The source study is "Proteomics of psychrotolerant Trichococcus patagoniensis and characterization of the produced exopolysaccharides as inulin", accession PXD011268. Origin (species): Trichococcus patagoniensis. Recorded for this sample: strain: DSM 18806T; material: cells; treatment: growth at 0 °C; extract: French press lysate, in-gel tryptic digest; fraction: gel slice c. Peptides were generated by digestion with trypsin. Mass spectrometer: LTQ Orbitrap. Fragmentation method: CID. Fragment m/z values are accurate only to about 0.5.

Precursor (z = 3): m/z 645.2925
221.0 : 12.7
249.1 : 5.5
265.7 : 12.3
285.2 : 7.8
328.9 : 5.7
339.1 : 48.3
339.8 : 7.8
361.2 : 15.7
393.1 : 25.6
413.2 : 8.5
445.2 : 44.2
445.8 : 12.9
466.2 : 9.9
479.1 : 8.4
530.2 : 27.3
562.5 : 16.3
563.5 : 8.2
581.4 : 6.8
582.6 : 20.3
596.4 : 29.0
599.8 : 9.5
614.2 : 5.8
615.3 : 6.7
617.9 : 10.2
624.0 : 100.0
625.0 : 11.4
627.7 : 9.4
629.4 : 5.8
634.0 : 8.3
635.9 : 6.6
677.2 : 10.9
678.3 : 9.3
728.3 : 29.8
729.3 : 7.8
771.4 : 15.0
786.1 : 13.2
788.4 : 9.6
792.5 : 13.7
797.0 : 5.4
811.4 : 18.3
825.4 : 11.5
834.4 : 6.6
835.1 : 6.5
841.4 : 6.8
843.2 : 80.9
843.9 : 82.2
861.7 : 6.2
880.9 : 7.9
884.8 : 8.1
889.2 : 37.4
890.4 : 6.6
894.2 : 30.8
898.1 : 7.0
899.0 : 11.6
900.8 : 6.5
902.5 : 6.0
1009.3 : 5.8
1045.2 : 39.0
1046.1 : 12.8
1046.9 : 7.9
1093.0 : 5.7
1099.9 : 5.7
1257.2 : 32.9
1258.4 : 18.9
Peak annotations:
a2: 221.0
b2: 249.1
y4^2: 265.7
y5^2: 339.1
y3: 393.1
y7^2: 445.2
b4: 479.1
y4: 530.2
y14^3 or b10-H2O^2: 562.5
y10^2: 582.6
y15^3: 596.4
a5: 614.2
b5-H2O: 624.0
b5-H2O+i: 625.0
b11^2: 629.4
y5: 677.2
y12^2: 728.3
b13^2: 771.4
y13^2: 786.1
y14-H2O^2: 834.4
b7: 841.4
y14^2: 843.2
y15-H2O^2: 884.8
y7: 889.2
y7+i: 890.4
y15^2: 894.2
b8: 898.1
b9: 1045.2
b9+i: 1046.1
b11: 1257.2
Potential peptides:
#1 FTDDYKAGFPDFHAM[+15.9949]R	confident, 99%
Elemental formula: C88H120N22O26S; Calculated mass: 1932.8465 Da; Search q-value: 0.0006; Source protein: Ketol-acid reductoisomerase (NADP(+)) (ilvC, A0A2T5IKW6); Taxon: Trichococcus patagoniensis; Precursor neutral mass: 1932.856 Da